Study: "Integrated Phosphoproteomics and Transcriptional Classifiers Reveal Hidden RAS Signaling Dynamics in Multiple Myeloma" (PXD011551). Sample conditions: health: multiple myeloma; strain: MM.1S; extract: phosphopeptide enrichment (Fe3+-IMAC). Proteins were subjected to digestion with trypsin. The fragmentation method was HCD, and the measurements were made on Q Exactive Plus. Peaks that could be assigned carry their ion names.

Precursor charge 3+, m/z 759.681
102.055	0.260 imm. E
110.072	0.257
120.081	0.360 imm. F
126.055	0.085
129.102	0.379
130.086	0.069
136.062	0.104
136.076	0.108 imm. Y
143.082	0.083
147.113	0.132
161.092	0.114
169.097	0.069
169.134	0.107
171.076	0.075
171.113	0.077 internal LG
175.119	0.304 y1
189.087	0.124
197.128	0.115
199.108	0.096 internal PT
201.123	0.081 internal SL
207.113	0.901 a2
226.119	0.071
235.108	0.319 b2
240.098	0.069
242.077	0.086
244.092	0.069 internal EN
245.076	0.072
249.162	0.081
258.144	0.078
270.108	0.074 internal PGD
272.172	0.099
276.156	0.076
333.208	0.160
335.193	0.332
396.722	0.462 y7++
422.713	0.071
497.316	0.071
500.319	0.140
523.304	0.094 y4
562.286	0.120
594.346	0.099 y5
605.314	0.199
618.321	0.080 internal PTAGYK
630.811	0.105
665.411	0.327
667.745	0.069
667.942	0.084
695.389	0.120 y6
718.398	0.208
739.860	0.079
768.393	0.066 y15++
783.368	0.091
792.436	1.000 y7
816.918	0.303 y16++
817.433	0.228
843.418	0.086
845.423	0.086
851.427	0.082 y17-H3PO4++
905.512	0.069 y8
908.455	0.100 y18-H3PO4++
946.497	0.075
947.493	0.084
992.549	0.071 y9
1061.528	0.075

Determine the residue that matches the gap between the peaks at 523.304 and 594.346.
The gap comes to 71.042. The residue that fits is alanine (A), residue mass 71.037.

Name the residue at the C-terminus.
Arginine (R)

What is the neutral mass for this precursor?
Neutral mass: 2276.021 Da; formula: (m/z − 1.00728) × 3.

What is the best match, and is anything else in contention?
1. SFENS[Phospho]PGDLGNSSLPTAGYKR | 0.99

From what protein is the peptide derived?
Protein AF-10 (MLLT10, P55197), residues 432 to 452.

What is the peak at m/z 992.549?
m/z 992.549: y9, the last 9 residues (SLPTAGYKR), charge 1+.

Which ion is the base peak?
m/z 792.436 is y7: the last 7 residues (PTAGYKR), charge 1+.

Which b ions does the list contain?
b2.